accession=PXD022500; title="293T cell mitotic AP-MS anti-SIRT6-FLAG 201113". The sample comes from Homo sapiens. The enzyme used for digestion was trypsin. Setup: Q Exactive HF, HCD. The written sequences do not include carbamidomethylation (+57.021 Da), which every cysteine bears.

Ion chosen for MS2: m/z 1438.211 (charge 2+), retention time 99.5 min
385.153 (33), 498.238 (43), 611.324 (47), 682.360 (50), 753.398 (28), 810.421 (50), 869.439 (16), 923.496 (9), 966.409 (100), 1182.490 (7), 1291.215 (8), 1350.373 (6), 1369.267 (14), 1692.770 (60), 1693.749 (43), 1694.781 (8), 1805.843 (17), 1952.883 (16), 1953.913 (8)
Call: CLQ(-17.03)ILAAGLFLPGSVGITDPCESGNFR
Match probability: 0.40
Other candidates: other (prob. 0.60)
Explained peaks: 966.409 y8, 1692.770 y16, 810.421 b8, 682.360 b6, 611.324 b5, 498.238 b4, 385.153 b3, 753.398 b7, 1805.843 y17, 923.496 b9, 1182.490 y10